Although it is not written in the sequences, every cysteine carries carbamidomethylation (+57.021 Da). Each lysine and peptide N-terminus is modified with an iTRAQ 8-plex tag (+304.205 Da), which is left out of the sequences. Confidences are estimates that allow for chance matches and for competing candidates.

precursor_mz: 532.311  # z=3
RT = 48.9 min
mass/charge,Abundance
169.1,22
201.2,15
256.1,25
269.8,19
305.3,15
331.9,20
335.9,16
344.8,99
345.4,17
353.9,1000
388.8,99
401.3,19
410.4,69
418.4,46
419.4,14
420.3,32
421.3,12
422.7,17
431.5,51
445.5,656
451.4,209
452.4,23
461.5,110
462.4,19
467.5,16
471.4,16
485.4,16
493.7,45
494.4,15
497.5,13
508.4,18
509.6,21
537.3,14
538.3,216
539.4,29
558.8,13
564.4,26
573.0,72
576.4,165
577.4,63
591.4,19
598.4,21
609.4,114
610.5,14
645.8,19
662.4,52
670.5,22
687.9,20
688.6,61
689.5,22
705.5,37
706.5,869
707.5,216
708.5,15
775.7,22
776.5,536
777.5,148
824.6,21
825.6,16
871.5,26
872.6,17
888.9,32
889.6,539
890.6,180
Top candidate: M(ox)SRPPPTGK
Match probability: 99%
Not ruled out: nothing close
Mods: oxidation on M1; Formula: C55[13C]14H119N19[15N]2O19S; Monoisotopic mass: 1593.9122 Da; Matched intensity: 62%; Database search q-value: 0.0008; Observed mass: 1593.911 Da; Residues whose order the peaks leave open: M1-P5, T7-G8
Marked peaks:
- 344.8: y4-H2O²⁺
- 353.9: y4²⁺
- 445.5: b5²⁺
- 451.4: y1
- 493.7: b6²⁺
- 609.4: y3
- 610.5: y3 iso1
- 706.5: y4
- 707.5: y4 iso1
- 871.5: b5-H2O
- 872.6: b5-H2O iso1
- 889.6: b5
- 890.6: b5 iso1

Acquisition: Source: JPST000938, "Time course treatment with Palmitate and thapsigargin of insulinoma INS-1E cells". Sample from Rattus rattus. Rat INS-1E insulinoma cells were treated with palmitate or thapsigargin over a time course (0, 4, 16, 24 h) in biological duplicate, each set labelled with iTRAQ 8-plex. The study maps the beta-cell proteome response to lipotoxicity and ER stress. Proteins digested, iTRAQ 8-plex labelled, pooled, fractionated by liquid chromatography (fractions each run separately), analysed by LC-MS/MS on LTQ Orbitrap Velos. The sample: material: INS-1E insulinoma cells; strain: INS-1E. Proteins were cut into peptides with trypsin. Fragmentation: CID; instrument: LTQ Orbitrap Velos. Fragments were measured at unit resolution, so match them within 0.5 m/z.